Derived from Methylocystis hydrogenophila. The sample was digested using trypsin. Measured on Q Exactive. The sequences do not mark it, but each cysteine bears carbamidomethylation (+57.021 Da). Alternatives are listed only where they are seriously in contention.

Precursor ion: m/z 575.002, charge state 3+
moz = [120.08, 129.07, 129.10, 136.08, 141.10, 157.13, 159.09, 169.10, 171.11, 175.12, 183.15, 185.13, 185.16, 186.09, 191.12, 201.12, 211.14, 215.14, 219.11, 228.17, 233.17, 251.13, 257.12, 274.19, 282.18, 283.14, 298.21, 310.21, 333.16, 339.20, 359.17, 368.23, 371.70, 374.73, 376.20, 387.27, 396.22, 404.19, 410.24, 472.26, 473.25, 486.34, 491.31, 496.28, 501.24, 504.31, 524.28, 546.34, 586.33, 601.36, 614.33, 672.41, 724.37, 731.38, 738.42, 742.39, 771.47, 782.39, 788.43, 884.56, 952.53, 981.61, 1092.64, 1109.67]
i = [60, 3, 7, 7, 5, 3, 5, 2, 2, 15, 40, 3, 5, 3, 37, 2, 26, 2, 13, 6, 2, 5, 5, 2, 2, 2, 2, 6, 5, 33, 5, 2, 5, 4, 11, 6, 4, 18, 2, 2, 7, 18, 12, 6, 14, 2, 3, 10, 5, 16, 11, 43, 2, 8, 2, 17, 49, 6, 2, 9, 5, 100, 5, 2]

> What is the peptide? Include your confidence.
AFGGAPIQPLVADVIVR, probability 0.99

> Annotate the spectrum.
[(120.08, "imm F"), (129.07, "int. GA"), (141.10, "int. AP-CO"), (169.10, "int. AP"), (171.11, "int. VA"), (175.12, "y1"), (183.15, "int. PI-CO"), (186.09, "int. GGA"), (191.12, "a2"), (211.14, "int. PI"), (219.11, "b2"), (274.19, "y2"), (282.18, "int. API"), (283.14, "int. GGAP"), (310.21, "int. PLV"), (333.16, "b4"), (339.20, "int. PIQ"), (376.20, "a5"), (387.27, "y3"), (404.19, "b5"), (410.24, "int. APIQ"), (473.25, "a6"), (486.34, "y4"), (491.31, "y9^2"), (501.24, "b6"), (546.34, "y10-H2O^2"), (586.33, "a7"), (601.36, "y5"), (614.33, "b7"), (672.41, "y6"), (724.37, "b8-H2O"), (742.39, "b8"), (771.47, "y7"), (884.56, "y8"), (952.53, "b10"), (981.61, "y9"), (1092.64, "y10-NH3"), (1109.67, "y10")]

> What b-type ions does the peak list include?
b2, b4, b5, b6, b7, b8 and b10.

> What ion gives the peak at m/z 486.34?
It is y4 at m/z 486.34: the last 4 residues (VIVR), charge 1+.

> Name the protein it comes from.
RNA polymerase sigma-54 factor (rpoN, A0ABX6EIQ9, Methylocystis rosea), residues 295 to 311.

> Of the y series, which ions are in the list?
y1, y2, y3, y4, y5, y6, y7, y8, y9 and y10.